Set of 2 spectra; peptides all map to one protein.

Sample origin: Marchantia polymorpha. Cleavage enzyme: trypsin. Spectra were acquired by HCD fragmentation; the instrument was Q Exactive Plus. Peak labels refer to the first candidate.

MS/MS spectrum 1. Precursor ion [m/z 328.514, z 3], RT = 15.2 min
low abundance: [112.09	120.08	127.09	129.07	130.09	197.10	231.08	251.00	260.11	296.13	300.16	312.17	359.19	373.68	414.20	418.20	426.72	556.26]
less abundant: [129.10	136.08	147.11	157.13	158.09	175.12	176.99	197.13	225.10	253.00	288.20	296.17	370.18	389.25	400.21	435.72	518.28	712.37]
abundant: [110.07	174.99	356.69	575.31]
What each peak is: 175.12 = y1 | 389.25 = y3 | 575.31 = y5 | 712.37 = y6 | 356.69 = y6^2 | 400.21 = y7^2 | 435.72 = y8^2 | 158.09 = y1-NH3 | 426.72 = y8-H2O^2 | 157.13 = a2 | 197.10 = int. SH-CO | 225.10 = int. SH | 296.13 = int. ASH | 110.07 = imm(H) | 112.09 = imm(R-NH3)
Top candidate: LASHGELTR
Posterior probability: 0.98

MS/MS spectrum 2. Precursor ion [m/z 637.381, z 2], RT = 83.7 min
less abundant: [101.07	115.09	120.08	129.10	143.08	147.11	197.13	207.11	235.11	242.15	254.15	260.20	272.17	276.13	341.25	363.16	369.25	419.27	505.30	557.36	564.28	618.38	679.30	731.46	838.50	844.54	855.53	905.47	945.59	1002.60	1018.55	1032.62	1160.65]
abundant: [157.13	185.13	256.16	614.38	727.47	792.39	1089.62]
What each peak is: 147.11 = y1 | 260.20 = y2 | 557.36 = y5 | 614.38 = y6 | 727.47 = y7 | 855.53 = y8 | 1002.60 = y9 | 1089.62 = y10 | 185.13 = b2 | 129.10 = y1-H2O | 838.50 = y8-NH3 | 419.27 = y8-H2O^2 | 254.15 = b3-H2O | 157.13 = a2 | 207.11 = int. SF-CO | 235.11 = int. SF | 242.15 = int. QI | 276.13 = int. FQ | 363.16 = int. SFQ | 101.07 = imm(Q) | 120.08 = imm(F)
Top candidate: LASFQIGPSILK
Posterior probability: 0.99

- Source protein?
  Uncharacterized protein (AXG93_4324s1290, A0A176W1P3).

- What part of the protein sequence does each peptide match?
  LASFQIGPSILK (803-814), LASHGELTR (1054-1062).

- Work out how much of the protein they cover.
  21 of 1478 residues, which is 1%.